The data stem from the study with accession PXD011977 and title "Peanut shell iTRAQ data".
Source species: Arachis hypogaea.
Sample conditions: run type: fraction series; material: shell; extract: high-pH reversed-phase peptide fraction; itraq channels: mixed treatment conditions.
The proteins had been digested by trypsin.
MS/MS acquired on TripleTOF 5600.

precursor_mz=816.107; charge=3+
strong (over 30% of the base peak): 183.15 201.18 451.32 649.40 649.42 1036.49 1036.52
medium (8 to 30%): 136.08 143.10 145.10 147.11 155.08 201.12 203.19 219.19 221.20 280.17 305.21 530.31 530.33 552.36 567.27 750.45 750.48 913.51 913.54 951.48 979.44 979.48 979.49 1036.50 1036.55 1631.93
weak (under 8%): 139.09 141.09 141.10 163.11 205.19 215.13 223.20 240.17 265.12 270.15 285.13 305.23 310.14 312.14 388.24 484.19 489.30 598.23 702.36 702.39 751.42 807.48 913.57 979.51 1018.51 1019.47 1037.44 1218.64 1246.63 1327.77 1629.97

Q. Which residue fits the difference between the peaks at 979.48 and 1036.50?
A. The step is 57.02; glycine (G) has residue mass 57.02 and matches it.

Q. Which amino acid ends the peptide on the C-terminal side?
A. K, that is, lysine.

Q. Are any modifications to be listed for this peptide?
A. Yes, it has an iTRAQ 8-plex tag on the N-terminus and an iTRAQ 8-plex tag on K17.

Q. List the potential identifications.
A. [iTRAQ8plex]-PQGDNYGPISTVYTPTK[iTRAQ8plex] (almost certain)

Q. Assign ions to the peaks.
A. 136.08 = imm. Y, 451.32 = y1, 530.33 = b2, 552.36 = y2, 649.42 = y3, 702.36 = b4, 750.45 = y4, 913.54 = y5, 951.48 = a6, 979.48 = b6, 1018.51 = b7-18, 1019.47 = b7-17, 1036.50 = b7, 1218.64 = a9, 1246.63 = b9

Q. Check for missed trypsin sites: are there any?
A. No missed cleavages.

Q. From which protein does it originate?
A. Lipoxygenase (Ahy_B09g095845, A0A444XH89), residues 483 to 499; number of other genes with the same peptide: 2.